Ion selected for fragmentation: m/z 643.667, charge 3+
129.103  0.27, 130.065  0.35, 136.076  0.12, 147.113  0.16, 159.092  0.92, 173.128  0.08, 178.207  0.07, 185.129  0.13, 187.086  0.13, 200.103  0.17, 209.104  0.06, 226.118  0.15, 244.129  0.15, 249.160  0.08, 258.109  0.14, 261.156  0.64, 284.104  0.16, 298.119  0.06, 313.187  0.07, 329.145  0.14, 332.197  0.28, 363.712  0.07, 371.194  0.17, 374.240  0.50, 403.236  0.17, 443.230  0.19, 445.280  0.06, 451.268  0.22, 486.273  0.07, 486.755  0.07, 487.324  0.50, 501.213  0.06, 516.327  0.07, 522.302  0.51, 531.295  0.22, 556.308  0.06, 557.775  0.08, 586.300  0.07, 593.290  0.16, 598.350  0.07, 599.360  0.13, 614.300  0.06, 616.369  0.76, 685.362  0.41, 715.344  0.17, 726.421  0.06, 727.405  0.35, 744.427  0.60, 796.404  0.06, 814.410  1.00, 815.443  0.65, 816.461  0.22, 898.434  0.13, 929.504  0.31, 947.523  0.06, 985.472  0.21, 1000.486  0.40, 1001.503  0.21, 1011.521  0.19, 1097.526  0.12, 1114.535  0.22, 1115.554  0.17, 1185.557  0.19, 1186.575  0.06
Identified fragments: 147.11 = y1 +K, 261.16 = y2 +N, 374.24 = y3 +I, 487.32 = y4 +I, 616.37 = y5 +E, 744.43 = y6 +Q, 929.50 = y8 +NA, 451.27 = b4, 522.30 = b5 +A, 685.36 = b6 +Y, 814.41 = b7 +E, 1000.49 = b8 +W, 1114.54 = b9 +N, 557.78 = b9++, 1185.56 = b10 +A, 593.29 = b10++, 129.10 = y1-H2O, 244.13 = y2-NH3, 598.35 = y5-H2O, 726.42 = y6-H2O, 727.41 = y6-NH3, 363.71 = y6-H2O++, 614.30 = y10-NH3++, 796.40 = b7-H2O, 173.13 = a2, 200.10 = internal AQ, 209.10 = internal HA, 258.11 = internal QE, 329.15 = internal AQE, 371.19 = internal QEI, 501.21 = internal HAYE, 136.08 = imm. Y, 159.09 = imm. W
Top candidate: VTLHAYEWNAQEIINK
Match confidence: very high
Alternatives: none in contention
Chemical formula: C88H133N23O26
Share of listed intensity explained: 67%
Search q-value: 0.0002

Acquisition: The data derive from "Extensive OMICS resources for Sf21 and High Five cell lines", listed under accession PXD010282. Species in the dataset: Spodoptera frugiperda and Trichoplusia ni. Experimental condition: strain: High Five; material: cells; extract: tryptic peptides, high pH reversed-phase prefractionated; method: MaxQuant Andromeda peak list, HCD FTMS. The protease here was trypsin. Multiply charged fragments may be listed at their singly charged m/z, since the data were charge-deconvoluted.